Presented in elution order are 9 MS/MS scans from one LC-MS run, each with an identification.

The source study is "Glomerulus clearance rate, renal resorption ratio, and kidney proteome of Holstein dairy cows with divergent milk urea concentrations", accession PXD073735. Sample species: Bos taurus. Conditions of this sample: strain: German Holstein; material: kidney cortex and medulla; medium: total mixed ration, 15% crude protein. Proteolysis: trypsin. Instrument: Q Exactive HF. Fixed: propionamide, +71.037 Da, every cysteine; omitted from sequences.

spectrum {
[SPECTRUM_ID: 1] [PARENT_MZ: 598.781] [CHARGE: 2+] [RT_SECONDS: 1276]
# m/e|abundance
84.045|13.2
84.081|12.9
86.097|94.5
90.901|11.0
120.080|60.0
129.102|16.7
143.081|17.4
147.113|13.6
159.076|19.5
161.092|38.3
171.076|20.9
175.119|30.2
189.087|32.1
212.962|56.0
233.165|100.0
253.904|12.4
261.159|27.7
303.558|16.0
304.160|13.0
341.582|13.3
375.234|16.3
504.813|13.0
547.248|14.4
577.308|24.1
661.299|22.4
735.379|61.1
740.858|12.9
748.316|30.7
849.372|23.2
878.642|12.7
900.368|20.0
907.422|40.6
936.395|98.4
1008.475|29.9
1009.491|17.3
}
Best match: IFSTSNGGQ(deam)ER (confidence 0.85); or IFSTSN(deam)GGQER (confidence 0.10)
Ion assignments under the best match: immonium E-H2O = 84.045 | immonium L/I = 86.097 | immonium F = 120.080 | ST-CO internal = 161.092 | ST-H2O internal = 171.076 | y1 = 175.119 | ST internal = 189.087 | a2 = 233.165 | b2 = 261.159 | y2 = 304.160 | y5 = 547.248 | y6 = 661.299 | y7 = 748.316 | y8 = 849.372 | y9 = 936.395

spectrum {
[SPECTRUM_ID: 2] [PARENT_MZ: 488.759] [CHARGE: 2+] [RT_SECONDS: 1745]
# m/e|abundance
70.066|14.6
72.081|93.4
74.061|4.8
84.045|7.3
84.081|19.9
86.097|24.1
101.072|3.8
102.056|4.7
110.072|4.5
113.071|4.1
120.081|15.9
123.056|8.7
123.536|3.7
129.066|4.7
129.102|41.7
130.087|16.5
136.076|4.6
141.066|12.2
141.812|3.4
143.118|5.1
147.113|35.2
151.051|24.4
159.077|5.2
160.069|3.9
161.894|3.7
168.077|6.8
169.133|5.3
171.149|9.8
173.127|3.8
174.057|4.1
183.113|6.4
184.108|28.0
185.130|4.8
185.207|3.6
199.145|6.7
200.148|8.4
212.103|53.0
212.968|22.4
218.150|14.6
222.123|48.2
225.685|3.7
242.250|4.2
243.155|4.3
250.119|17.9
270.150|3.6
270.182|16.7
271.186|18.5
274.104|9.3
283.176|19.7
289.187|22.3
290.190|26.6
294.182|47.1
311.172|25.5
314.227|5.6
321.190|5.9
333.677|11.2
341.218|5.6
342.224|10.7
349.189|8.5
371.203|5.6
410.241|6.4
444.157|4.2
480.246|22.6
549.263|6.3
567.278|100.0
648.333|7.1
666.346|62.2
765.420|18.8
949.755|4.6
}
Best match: GT(-h2o)AVVSGEFK (confidence 0.85); or something else (confidence 0.15)
Ion assignments: immonium V = 72.081 | immonium E-H2O = 84.045 | immonium K-NH3 = 84.081 | immonium E = 102.056 | a2 = 113.071 | immonium F = 120.081 | b2-H2O = 123.056 | y1-H2O = 129.102 | y1-NH3 = 130.087 | b2 = 141.066 | y1 = 147.113 | VV-CO internal = 171.149 | a3 = 184.108 | VV internal = 199.145 | b3 = 212.103 | AVV internal = 270.182 | SGE internal = 274.104 | a4 = 283.176 | y2 = 294.182 | b4 = 311.172 | y6 2+ = 333.677 | b5 = 410.241 | y4 = 480.246 | y5-H2O = 549.263 | y5 = 567.278 | y6-H2O = 648.333 | y6 = 666.346 | y7 = 765.420

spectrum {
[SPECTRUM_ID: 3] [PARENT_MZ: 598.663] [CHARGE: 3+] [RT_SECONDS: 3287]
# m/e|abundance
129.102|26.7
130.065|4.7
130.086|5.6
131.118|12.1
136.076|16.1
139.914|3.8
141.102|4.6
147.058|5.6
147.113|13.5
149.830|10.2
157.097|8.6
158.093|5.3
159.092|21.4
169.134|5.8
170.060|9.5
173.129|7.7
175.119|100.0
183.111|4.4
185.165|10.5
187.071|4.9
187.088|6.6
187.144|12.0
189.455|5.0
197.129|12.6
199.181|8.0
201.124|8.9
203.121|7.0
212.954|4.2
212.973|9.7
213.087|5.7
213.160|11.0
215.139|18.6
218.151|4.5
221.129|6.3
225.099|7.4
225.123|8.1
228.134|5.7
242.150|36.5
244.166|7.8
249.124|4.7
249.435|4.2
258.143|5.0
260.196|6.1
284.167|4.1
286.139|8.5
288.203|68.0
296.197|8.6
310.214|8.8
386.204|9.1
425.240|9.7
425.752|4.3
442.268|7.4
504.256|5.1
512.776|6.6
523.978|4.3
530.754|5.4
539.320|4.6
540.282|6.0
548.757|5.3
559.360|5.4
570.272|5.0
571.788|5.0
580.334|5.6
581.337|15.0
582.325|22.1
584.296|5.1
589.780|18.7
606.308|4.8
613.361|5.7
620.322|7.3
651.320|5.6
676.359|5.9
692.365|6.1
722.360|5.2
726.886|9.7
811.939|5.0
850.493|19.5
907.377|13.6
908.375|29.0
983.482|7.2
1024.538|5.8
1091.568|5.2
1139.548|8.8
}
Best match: LQVTLVDCPGHASLIR via the M+1 peak (confidence 0.99)
Ion assignments: y1-NH3 = 158.093 | y1 = 175.119 | b2-NH3 = 225.123 | b2 = 242.150 | y2 = 288.203 | b4-NH3 = 425.240 | y8 2+ = 425.752 | b4 = 442.268 | y9-NH3 2+ = 504.256 | y9 2+ = 512.776 | y5 = 559.360 | y12 2+ = 676.359 | y13 2+ = 726.886 | y8 = 850.493 | y9 = 1024.538 | y10 = 1139.548

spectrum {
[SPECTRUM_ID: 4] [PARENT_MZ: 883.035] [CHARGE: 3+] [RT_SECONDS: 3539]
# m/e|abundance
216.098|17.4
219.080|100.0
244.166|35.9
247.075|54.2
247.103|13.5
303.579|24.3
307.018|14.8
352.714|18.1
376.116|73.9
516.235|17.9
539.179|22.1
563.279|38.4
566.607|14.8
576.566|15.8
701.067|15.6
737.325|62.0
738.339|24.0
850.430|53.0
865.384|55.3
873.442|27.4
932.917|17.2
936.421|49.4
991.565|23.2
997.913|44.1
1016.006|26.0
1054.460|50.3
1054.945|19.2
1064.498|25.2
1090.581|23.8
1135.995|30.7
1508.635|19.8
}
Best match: DMEYLYGEHWEEQAQCSEATR via the M+1 peak (confidence 0.99)
Ion assignments: a2 = 219.080 | b2 = 247.075 | b3 = 376.116 | b4 = 539.179 | y5 = 563.279 | y6 = 737.325 | y7 = 865.384 | y8 = 936.421 | y16 2+ = 997.913 | y17 2+ = 1054.460 | y18 2+ = 1135.995 | y12 = 1508.635

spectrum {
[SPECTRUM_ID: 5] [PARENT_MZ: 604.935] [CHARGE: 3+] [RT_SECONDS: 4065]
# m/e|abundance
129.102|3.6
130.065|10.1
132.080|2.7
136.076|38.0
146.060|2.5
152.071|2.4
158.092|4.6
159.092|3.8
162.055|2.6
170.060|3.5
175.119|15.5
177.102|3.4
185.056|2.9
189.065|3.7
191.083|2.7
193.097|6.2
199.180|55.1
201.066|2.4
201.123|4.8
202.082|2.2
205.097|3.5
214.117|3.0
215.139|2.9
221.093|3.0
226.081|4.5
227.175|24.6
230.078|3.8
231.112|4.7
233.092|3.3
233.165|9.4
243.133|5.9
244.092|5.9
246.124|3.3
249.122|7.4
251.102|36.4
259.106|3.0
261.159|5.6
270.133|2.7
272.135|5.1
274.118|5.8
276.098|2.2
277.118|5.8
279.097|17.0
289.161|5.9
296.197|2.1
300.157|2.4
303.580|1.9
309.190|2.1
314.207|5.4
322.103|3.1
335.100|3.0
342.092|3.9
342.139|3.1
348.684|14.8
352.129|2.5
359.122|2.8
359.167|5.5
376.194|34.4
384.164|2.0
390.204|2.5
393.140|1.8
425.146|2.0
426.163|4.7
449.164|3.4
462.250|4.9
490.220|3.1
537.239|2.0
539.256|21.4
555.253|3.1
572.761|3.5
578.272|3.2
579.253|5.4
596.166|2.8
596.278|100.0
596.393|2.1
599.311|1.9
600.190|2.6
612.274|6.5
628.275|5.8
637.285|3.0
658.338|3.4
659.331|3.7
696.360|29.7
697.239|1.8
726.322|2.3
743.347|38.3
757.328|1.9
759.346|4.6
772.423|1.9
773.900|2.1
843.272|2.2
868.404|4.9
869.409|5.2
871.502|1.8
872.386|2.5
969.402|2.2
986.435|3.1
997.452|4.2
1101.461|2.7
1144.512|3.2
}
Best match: DYFLEFEGDPHCLR via the M+1 peak (confidence 0.90)
Ion assignments: immonium Y = 136.076 | y1-NH3 = 158.092 | y1 = 175.119 | a2 = 251.102 | b2 = 279.097 | y4 2+ = 300.157 | y5 2+ = 348.684 | FLE internal = 390.204 | b3 = 426.163 | FEGD internal = 449.164 | y3 = 462.250 | y8-H2O 2+ = 490.220 | b4 = 539.256 | y9 2+ = 572.761 | y4 = 599.311 | y10-H2O 2+ = 628.275 | y10 2+ = 637.285 | y5 = 696.360 | y7 = 868.404 | y7 isotope = 869.409 | y8 = 997.452 | y9 = 1144.512

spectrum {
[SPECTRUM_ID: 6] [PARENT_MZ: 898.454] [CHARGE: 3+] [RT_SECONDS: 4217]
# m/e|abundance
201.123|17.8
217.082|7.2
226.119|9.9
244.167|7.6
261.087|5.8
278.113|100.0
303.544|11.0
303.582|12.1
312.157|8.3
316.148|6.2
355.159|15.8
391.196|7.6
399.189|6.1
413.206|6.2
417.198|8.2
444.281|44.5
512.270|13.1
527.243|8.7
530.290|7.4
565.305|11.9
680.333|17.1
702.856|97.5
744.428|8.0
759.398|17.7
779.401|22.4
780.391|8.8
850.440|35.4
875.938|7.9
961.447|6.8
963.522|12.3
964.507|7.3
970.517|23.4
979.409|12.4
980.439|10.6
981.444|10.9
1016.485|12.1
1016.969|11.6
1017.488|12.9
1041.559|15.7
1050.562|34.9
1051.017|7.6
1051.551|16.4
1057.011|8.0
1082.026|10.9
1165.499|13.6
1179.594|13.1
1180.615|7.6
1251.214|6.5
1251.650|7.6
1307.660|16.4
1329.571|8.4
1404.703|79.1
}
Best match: TVDTLLQQM(ox)FESEIAPEGKDPSLK via the M+1 peak (confidence 0.90)
Ion assignments: b2 = 201.123 | b3 = 316.148 | APEG internal = 355.159 | b4-H2O = 399.189 | b4 = 417.198 | y4 = 444.281 | b5-H2O = 512.270 | PEGKD internal = 527.243 | b5 = 530.290 | y7 = 744.428 | y17 2+ = 961.447 | y9 = 970.517 | y18-H2O 2+ = 1016.485 | y18-NH3 2+ = 1016.969 | y10 = 1041.559 | y19 2+ = 1082.026

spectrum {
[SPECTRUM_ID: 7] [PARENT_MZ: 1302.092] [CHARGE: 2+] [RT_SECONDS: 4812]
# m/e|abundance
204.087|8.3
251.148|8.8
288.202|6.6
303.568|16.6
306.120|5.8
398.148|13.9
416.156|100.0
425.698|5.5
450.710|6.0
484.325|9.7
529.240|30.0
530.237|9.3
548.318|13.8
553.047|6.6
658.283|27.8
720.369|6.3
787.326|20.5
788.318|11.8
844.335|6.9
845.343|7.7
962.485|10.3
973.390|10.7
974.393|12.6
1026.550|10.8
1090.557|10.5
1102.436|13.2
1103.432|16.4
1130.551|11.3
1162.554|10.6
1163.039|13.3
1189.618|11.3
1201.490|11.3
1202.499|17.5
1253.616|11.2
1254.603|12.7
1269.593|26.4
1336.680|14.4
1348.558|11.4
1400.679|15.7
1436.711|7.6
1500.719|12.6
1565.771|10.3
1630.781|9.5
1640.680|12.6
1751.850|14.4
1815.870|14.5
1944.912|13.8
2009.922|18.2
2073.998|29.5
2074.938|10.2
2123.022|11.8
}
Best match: DYHIEEGEEVFYQLEGDM(ox)LLR via the M+2 peak (confidence 0.95)
Ion assignments: HI internal = 251.148 | y2 = 288.202 | b3-H2O = 398.148 | b3 = 416.156 | y4-CH4SO = 484.325 | b4 = 529.240 | y4 = 548.318 | b5 = 658.283 | y6 = 720.369 | b6 = 787.326 | b7 = 844.335 | b7 isotope = 845.343 | y8 = 962.485 | b8 = 973.390 | b8 isotope = 974.393 | y9-CH4SO = 1026.550 | y9 = 1090.557 | b9 = 1102.436 | b9 isotope = 1103.432 | y10-CH4SO = 1189.618 | b10 = 1201.490 | b10 isotope = 1202.499 | y10 = 1253.616 | y11-CH4SO = 1336.680 | b11 = 1348.558 | y11 = 1400.679

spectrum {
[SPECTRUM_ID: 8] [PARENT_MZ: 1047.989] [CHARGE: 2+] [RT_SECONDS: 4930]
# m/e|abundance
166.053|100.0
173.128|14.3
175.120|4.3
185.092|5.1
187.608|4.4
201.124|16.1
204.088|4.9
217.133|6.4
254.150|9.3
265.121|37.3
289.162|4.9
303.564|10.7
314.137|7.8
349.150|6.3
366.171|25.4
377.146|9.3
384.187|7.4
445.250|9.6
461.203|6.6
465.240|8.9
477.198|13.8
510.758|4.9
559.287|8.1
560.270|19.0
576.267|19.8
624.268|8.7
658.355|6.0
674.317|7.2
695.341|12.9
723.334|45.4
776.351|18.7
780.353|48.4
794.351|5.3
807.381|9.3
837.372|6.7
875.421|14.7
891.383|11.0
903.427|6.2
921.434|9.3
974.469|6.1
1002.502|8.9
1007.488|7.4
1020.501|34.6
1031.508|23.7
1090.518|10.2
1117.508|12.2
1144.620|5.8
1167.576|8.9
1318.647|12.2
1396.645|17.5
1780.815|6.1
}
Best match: FPSEYVPTVFDNYAVTVM(ox) (confidence 0.99)
Ion assignments: y1 = 166.053 | PS internal = 185.092 | y2-CH4SO = 201.124 | a2 = 217.133 | y2 = 265.121 | PSE internal = 314.137 | NYA internal = 349.150 | y3 = 366.171 | FDN internal = 377.146 | b4 = 461.203 | y4 = 465.240 | PSEY internal = 477.198 | PTVFD internal = 560.270 | PSEYV internal = 576.267 | b5 = 624.268 | PTVFDN internal = 674.317 | a6 = 695.341 | b6 = 723.334 | b8-H2O = 903.427 | b8 = 921.434 | b9-H2O = 1002.502 | b9 = 1020.501 | b10 = 1167.576 | b12 = 1396.645

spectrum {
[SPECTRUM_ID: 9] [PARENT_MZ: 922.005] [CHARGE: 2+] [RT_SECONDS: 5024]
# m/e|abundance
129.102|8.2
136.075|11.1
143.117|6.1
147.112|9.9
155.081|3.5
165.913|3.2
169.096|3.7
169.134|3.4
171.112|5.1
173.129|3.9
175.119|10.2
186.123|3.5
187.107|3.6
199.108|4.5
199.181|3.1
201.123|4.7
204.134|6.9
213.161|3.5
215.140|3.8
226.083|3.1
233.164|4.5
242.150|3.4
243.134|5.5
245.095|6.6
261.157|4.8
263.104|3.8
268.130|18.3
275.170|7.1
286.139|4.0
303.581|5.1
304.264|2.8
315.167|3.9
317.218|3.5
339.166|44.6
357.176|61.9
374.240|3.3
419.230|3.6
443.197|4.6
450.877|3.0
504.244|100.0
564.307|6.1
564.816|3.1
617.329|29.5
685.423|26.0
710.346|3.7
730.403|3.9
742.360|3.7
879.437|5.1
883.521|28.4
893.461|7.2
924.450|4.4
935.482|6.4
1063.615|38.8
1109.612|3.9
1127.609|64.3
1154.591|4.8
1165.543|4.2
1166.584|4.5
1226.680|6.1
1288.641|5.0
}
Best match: (fo)-GISAFLVPM(ox)PTPGLTLGK (confidence 0.90)
Ion assignments: y1-H2O = 129.102 | y1 = 147.112 | PG internal = 155.081 | a2 = 171.112 | IS-CO internal = 173.129 | y2-H2O = 186.123 | y2-NH3 = 187.107 | b2 = 199.108 | IS internal = 201.123 | y2 = 204.134 | LV internal = 213.161 | LT internal = 215.140 | FL-CO internal = 233.164 | PM(ox) internal = 245.095 | FL internal = 261.157 | b3-H2O = 268.130 | b3 = 286.139 | y3 = 317.218 | b4-H2O = 339.166 | b4 = 357.176 | ISAF internal = 419.230 | PM(ox)PT internal = 443.197 | b5 = 504.244 | y11 2+ = 564.307 | b6 = 617.329 | y7 = 685.423 | y9 = 883.521 | y11-CH4SO = 1063.615 | y11 = 1127.609 | y12 = 1226.680